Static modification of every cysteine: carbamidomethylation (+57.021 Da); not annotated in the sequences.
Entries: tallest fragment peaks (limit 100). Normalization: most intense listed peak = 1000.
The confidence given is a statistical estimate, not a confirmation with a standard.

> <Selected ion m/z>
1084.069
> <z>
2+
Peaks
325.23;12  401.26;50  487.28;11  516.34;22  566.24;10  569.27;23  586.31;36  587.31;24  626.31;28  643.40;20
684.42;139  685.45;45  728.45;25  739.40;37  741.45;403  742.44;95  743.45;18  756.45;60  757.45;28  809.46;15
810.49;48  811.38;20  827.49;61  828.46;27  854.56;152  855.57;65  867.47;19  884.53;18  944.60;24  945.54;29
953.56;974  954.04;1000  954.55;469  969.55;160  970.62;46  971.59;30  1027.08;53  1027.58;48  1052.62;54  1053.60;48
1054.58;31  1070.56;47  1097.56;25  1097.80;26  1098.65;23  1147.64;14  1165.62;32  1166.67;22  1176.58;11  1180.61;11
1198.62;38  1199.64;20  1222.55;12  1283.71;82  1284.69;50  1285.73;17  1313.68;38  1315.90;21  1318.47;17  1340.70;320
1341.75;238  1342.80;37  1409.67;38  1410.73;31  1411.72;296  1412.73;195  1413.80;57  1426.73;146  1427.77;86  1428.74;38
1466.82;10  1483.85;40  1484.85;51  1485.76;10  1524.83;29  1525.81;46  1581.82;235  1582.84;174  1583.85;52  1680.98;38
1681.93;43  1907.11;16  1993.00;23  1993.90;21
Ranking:
1) NFPQVGIAGWQDIGPADLLR - 0.99
Chemical formula: C99H151N27O28
Monoisotopic mass: 2166.1222 Da
Share of listed intensity explained: 68%
Cleavages seen: 16 of 19
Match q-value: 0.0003
Source protein: Large ribosomal subunit protein uL4 (rplD, A0A1E7YR25)
Residues the ladder does not order: P3-Q4, P15-A16
Fragment assignments: y3 at 401.26 | b4 at 487.28 | y4 at 516.34 | b5-17 at 569.27 | b5 at 586.31 | b6-17 at 626.31 | y6 at 684.42 | y6 iso1 at 685.45 | a7 at 728.45 | b7-17 at 739.40 | y7 at 741.45 | y7 iso1 at 742.44 | b7 at 756.45 | b7 iso1 at 757.45 | b8-18 at 809.46 | b8-17 at 810.49 | b8-17 iso1 at 811.38 | b8 at 827.49 | b8 iso1 at 828.46 | y8 at 854.56 | y8 iso1 at 855.57 | b9-17 at 867.47 | y18^2 at 953.56 | y9 at 969.55 | y9 iso1 at 970.62 | y19^2 at 1027.08 | b10-18 at 1052.62 | b10 at 1070.56 | y10 at 1097.56 | b11-18 at 1180.61 | b11 at 1198.62 | b11 iso1 at 1199.64 | y11 at 1283.71 | y11 iso1 at 1284.69 | b12 at 1313.68 | y12 at 1340.70 | y12 iso1 at 1341.75 | b13-17 at 1409.67 | b13-17 iso1 at 1410.73 | y13 at 1411.72 | y13 iso1 at 1412.73 | b13 at 1426.73 | b13 iso1 at 1427.77 | b14 at 1483.85 | y14 at 1524.83 | y15 at 1581.82 | y15 iso1 at 1582.84 | y16 at 1680.98 | y16 iso1 at 1681.93 | b19 at 1993.00 | b19 iso1 at 1993.90

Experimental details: In terms of species, the sample is from Acidithiobacillus caldus. Sample conditions: material: planktonic cells. Proteins were subjected to digestion with trypsin. MS instrument: LTQ Orbitrap Elite. The fragment scans are low resolution (about ±0.5 m/z).